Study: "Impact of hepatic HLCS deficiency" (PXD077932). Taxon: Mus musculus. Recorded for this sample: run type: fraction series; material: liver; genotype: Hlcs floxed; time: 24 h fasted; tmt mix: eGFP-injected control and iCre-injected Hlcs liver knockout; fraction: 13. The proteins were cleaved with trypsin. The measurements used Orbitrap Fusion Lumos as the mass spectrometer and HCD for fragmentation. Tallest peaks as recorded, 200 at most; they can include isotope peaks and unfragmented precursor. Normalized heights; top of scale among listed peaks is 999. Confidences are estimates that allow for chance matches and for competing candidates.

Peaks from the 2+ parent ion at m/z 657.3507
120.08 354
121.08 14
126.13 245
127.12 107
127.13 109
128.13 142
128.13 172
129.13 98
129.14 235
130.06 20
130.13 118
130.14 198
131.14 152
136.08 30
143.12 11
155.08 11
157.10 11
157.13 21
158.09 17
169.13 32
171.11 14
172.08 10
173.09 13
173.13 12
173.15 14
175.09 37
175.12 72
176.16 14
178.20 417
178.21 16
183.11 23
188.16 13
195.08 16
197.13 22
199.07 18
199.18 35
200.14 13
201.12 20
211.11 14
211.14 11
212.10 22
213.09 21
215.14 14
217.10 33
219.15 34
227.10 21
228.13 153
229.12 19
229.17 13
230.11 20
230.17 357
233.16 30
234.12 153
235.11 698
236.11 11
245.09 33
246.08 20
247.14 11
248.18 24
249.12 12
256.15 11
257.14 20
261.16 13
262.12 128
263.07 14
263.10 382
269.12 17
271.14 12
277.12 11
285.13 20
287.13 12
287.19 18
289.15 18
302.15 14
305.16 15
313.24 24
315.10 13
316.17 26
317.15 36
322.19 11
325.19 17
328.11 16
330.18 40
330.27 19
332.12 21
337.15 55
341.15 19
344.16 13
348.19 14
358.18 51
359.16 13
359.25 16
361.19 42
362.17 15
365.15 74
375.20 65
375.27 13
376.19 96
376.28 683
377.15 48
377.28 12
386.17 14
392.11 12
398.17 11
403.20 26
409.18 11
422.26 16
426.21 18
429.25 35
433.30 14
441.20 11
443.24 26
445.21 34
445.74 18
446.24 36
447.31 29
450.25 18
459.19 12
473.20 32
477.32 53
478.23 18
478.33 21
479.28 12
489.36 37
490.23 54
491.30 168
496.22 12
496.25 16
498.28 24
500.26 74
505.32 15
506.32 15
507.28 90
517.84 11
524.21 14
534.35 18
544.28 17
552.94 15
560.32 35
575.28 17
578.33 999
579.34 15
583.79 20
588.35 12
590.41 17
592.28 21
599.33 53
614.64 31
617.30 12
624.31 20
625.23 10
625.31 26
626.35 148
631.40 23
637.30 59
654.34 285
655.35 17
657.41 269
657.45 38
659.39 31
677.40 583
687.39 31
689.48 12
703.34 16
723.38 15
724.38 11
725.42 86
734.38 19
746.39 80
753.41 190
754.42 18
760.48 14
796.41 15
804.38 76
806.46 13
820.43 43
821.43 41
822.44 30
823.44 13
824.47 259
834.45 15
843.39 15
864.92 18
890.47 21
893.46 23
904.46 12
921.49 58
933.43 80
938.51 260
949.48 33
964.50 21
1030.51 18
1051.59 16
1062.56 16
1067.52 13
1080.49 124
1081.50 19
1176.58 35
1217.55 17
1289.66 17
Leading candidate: DFINFVSDK(tmt)
Match confidence: near certain
Mods: a TMT 6/10/11-plex tag on K9
Monoisotopic mass: 1312.6866 Da
Protein: Thioredoxin-related transmembrane protein 1 (Tmx1, Q8VBT0)
Protein positions: 122-130
Annotated peaks:
120.08: immonium F
121.08: immonium F isotope
126.13: reporter ion
127.12: reporter ion
127.13: reporter ion
128.13: reporter ion
128.13: reporter ion
129.13: reporter ion
129.14: reporter ion
130.13: reporter ion
130.14: reporter ion
131.14: reporter ion
200.14: internal-IN-CO
219.15: internal-FV-CO
228.13: internal-IN
230.17: whole tag
233.16: internal-FI-CO
234.12: internal-NF-CO
235.11: a2+
236.11: a2+ isotope
245.09: b2-H2O+
247.14: internal-FV
261.16: internal-FI
262.12: internal-NF
263.10: b2+
348.19: a3+
358.18: b3-H2O+
359.25: y1-NH3+
361.19: internal-NFV
375.20: internal-FIN
376.19: b3+
376.28: y1+
377.28: y1+ isotope
473.20: b4-NH3+
490.23: b4+
491.30: y2+
560.32: y3-H2O+
578.33: y3+
579.34: y3+ isotope
637.30: b5+
659.39: y4-H2O+
677.40: y4+
806.46: y5-H2O+
824.47: y5+
921.49: y6-NH3+
938.51: y6+
1051.59: y7+